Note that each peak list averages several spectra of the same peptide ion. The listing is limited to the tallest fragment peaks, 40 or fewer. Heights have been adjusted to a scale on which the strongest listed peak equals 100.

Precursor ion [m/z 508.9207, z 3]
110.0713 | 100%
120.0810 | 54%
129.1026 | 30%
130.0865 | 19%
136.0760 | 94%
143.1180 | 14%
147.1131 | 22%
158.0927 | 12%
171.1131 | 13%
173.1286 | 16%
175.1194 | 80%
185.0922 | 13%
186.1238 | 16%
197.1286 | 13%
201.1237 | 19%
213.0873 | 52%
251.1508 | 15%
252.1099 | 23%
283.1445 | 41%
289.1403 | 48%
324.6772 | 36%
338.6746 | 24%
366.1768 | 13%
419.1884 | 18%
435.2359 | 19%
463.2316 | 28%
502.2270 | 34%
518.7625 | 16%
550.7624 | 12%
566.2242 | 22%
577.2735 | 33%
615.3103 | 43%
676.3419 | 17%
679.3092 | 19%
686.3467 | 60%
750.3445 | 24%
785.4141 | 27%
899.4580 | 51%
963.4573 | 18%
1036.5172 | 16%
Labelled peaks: 175.1194 = y1; 419.1884 = y3; 566.2242 = y4; 679.3092 = y5; 750.3445 = y6; 963.4573 = y8; 550.7624 = y9^2; 197.1286 = b2; 676.3419 = b6; 338.6746 = b6^2; 158.0927 = y1-NH3; 502.2270 = y4-CH4SO; 615.3103 = y5-CH4SO; 686.3467 = y6-CH4SO; 785.4141 = y7-CH4SO; 899.4580 = y8-CH4SO; 1036.5172 = y9-CH4SO; 518.7625 = y9-CH4SO^2; 366.1768 = internal DIH; 463.2316 = internal PDIH; 577.2735 = internal PDIHN; 110.0713 = imm H
Best hit: VPDIHNVALM[+15.9949]EDR [near certain]
PTMs: oxidation on M10; Molecular formula: C64H105N19O22S; Intensity explained: 56%; Bonds covered: 9 of 12; Protein: Malate synthase G (glcB, P37330); Position in protein: 620-632; Species: Escherichia coli; Order not shown by the fragments: V1-P2, D3-I4, E11-D12

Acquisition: The sample material stems from Escherichia coli. Ion dissociation was performed by HCD.